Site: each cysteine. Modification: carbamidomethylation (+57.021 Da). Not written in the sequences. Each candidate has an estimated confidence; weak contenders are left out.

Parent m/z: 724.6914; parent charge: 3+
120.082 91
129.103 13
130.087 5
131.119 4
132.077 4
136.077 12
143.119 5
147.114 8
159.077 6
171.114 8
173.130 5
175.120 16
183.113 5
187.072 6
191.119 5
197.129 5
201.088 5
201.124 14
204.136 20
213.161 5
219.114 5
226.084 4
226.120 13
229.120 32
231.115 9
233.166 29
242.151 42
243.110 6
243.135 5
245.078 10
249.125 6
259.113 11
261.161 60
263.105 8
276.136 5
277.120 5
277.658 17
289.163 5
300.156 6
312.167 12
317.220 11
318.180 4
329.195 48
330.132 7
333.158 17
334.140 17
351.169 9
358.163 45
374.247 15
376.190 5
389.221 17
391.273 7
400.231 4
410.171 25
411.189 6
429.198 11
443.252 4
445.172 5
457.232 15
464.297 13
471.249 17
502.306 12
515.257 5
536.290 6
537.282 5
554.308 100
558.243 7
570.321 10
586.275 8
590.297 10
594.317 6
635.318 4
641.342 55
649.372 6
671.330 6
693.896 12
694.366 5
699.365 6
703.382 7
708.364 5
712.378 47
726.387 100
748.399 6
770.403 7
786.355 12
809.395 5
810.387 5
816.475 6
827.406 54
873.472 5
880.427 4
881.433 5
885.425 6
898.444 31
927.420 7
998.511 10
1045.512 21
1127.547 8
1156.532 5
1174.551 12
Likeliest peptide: IDELVEEAVEFADASPQPGR - 99%
PTMs: none
Precursor error: +6.5 ppm
Share of listed intensity explained: 56%
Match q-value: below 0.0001
Observed mass: 2171.052 Da
Order taken from the database: I1-D2, E7-V9, P16-Q17, P18-G19
Labelled peaks: 120.082 imm. F; 143.119 int. AV-CO; 159.077 int. AS; 171.114 int. AV; 175.120 y1; 187.072 int. AD; 191.119 int. FA-CO; 201.088 int. EA; 201.124 a2; 213.161 int. LV; 219.114 int. FA; 226.120 int. PQ; 229.120 b2; 243.135 int. EL; 245.078 int. DE; 249.125 int. EF-CO; 277.120 int. EF; 277.658 y5++; 300.156 int. EAV; 312.167 y3-NH3; 329.195 y3; 330.132 int. EEA; 334.140 int. FAD; 358.163 b3; 376.190 int. VEF; 429.198 int. VEEA; 443.252 a4; 457.232 int. DELV; 471.249 b4; 537.282 y5-NH3; 554.308 y5; 570.321 b5; 641.342 y6; 694.366 y7-H2O; 699.365 b6; 712.378 y7; 809.395 y8-H2O; 810.387 b7-H2O; 827.406 y8; 880.427 y9-H2O; 881.433 b8-H2O; 898.444 y9; 998.511 b9; 1045.512 y10; 1127.547 b10; 1174.551 y11

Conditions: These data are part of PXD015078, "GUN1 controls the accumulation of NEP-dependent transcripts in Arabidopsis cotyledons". In terms of species, the sample is from Arabidopsis thaliana. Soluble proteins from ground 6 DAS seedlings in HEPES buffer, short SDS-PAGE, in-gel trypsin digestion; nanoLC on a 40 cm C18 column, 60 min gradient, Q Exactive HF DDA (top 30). Sample conditions: strain: Col-0; genotype: wild type; material: seedlings (cotyledons); treatment: lincomycin; time: 6 days after sowing; extract: soluble protein fraction. Digestion: trypsin.